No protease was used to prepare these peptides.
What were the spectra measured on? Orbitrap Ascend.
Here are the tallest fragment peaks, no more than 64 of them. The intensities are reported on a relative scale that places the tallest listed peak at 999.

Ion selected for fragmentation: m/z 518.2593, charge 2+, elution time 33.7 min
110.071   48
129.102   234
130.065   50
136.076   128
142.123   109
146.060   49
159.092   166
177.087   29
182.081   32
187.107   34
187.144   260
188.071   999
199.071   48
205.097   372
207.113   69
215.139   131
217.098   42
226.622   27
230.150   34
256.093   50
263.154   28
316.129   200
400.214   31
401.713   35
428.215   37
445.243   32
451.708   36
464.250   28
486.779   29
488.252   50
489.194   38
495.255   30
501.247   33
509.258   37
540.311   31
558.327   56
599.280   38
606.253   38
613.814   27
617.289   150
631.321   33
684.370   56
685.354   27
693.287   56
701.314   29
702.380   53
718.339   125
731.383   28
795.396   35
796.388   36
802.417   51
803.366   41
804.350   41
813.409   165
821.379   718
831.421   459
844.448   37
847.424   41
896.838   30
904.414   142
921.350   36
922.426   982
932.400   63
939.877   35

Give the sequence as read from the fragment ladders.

With m/z 518.2593 and charge 2+, the precursor has a neutral mass of 1034.504 Da.

The y ladder begins at 19.018 (water plus a proton) and is read from the C-terminus:
y1 205.097: +186.079 = W
y 606.253: +401.156 = an unassigned stretch
y 693.287: +87.034 = S
y 821.379: +128.092 = K
y 922.426: +101.047 = T
Last y ion to MH+: 113.09 = L/I

The b series goes from the N-terminus, and its starting value is a proton (1.007):
b2 215.139: +214.132 = maybe L/I + T; order not shown
b 558.327: +343.188 = an unassigned stretch
b 702.380: +144.053 = maybe G + S; order not shown
b 831.421: +129.041 = E
(MH+ - H2O) less the final b ion: 186.08 = W

Joining the ladders at b 558.327 and y 606.253: 128.06 = Q

Combined: LTKSQ<144.053>EW. These steps give only the mass of each gap. Mass does not tell L from I, so L stands for either.

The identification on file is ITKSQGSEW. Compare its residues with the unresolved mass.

144.053 = GS (calculated 144.053)
Peptide mass: 1034.503 Da (calculated).

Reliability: firm
Ion assignments: y_1 (205.097), y_5 (606.253), y_6 (693.287), y_7 (821.379), y_8 (922.426), b_2 (215.139), b_5 (558.327), b_7 (702.380), b_8 (831.421), y_2-H2O (316.129), y_7-H2O (803.366), y_7-NH3 (804.350), y_8-H2O (904.414), b_5-H2O (540.311), b_7-H2O (684.370), b_7-NH3 (685.354), b_8-H2O (813.409), a_2 (187.144), prec-H2O 2+ (509.258), internal-TK (230.150), internal-TKSQ (445.243), imm W (159.092)